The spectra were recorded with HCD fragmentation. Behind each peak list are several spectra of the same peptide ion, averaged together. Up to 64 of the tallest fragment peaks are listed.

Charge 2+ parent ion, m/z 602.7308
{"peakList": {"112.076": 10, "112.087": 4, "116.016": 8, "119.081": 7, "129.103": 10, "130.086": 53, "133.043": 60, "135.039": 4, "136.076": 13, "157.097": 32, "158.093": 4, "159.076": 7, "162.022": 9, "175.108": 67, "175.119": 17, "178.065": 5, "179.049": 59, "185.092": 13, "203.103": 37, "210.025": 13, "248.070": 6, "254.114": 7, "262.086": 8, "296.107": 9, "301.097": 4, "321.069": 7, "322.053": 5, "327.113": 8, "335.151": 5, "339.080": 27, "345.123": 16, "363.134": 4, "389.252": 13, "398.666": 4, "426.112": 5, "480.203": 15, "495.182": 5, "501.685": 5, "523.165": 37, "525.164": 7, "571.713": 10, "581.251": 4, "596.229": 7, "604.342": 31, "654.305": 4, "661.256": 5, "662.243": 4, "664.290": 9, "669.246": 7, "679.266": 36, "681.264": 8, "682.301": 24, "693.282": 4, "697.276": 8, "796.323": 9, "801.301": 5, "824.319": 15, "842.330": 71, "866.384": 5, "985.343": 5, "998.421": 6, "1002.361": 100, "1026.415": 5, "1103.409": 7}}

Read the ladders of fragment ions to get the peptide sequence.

The neutral mass of the precursor (m/z 602.7308, 2+) is 1203.447 Da.

Take water plus a proton (19.018) as the start and read the y series from the C-terminus:
y 179.049: +160.031 = a gap that may be C + G (this step gives no order)
y 339.080: +160.031 = a gap that may be C + G (this step gives no order)
y 426.112: +87.032 = S
y 523.165: +97.053 = P
y 679.266: +156.101 = R
y 842.330: +163.064 = Y
y 1002.361: +160.031 = a gap that may be C + G (this step gives no order)
y 1103.409: +101.048 = T
Remainder from the last y ion to MH+: 101.05 = T

The b ladder begins at 1.007 (a proton) and is read from the N-terminus:
b2 203.103: +202.096 = a gap that may be A + M, or C + V, or T + T (this step gives no order)
b 363.134: +160.031 = a gap that may be C + G (this step gives no order)
b 682.301: +319.167 = a gap that may be R + Y (this step gives no order)
b 866.384: +184.083 = a gap that may be P + S (this step gives no order)
b 1026.415: +160.031 = a gap that may be C + G (this step gives no order)
What remains between the final b ion and the whole peptide (MH+, less water)? 160.03 = a gap that may be C + G (this step gives no order)

The steps fix TT<160.031>YRPS<160.031><160.031>, where a mass stands for residues that they leave open.

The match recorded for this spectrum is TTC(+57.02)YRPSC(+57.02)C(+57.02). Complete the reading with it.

160.031 = C(+57.02) (calculated 160.031)
160.031 = C(+57.02) (calculated 160.031)
160.031 = C(+57.02) (calculated 160.031)
Whole peptide: calculated 1203.447 Da, measured 1203.447.

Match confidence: 99%
Ions assigned:
112.087 R-NH3 immonium
133.043 C(cam) immonium
136.076 Y immonium
175.108 a2
179.049 y1
185.092 b2-H2O
203.103 b2
248.070 internal SC(+57.02)
262.086 internal TC(+57.02)
321.069 y2-H2O
339.080 y2
345.123 b3-H2O
363.134 b3
426.112 y3
480.203 internal C(+57.02)YR
501.685 y7++
523.165 y4
581.251 internal TC(+57.02)YR
654.305 a5
661.256 y5-H2O
662.243 y5-NH3
664.290 b5-H2O
679.266 y5
682.301 b5
824.319 y6-H2O
842.330 y6
866.384 b7
985.343 y7-NH3
998.421 a8
1002.361 y7
1026.415 b8
1103.409 y8